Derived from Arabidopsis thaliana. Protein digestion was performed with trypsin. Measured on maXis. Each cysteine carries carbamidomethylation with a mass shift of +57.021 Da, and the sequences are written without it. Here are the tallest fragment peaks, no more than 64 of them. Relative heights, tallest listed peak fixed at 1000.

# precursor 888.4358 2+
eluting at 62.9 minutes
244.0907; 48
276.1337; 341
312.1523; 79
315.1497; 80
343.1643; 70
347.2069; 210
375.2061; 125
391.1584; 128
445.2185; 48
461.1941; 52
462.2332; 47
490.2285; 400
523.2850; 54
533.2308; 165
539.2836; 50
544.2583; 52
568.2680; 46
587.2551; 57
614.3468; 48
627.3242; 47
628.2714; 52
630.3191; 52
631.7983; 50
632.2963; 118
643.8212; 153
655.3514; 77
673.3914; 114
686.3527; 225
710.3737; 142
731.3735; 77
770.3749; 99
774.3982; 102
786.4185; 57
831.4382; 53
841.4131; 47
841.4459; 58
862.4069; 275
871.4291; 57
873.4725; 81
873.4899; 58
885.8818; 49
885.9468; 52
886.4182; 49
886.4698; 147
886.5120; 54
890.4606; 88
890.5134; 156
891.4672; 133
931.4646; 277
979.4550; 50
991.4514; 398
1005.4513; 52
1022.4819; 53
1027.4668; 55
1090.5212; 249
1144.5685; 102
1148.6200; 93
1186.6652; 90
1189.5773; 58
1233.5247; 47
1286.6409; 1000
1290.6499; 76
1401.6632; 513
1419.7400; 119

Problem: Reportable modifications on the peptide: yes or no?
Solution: No, none to report.

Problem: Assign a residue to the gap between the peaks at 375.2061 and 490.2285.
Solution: Spacing 115.0224 -> aspartate (D), residue mass 115.0269.

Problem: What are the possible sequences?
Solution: FGAVDPVVEMVVDNER
How sure: 99%

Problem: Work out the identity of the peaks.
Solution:
- int NE, 244.0907
- b3, 276.1337
- int VDP, 312.1523
- a4, 347.2069
- b4, 375.2061
- a5, 462.2332
- b5, 490.2285
- y4, 533.2308
- y5, 632.2963
- y11(2+), 643.8212
- int PVVEMV, 655.3514
- b7, 686.3527
- y6, 731.3735
- y7, 862.4069
- y8, 991.4514
- y9, 1090.5212
- b11, 1144.5685
- y10, 1189.5773
- y11, 1286.6409
- y12, 1401.6632

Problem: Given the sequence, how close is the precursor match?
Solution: Calculated m/z: 888.4353; error: +0.6 ppm.

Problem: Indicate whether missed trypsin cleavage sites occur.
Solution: Missed cleavages: none.

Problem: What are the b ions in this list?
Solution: b3, b4, b5, b7 and b11.

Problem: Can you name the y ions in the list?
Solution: y4, y5, y6, y7, y8, y9, y10, y11 and y12.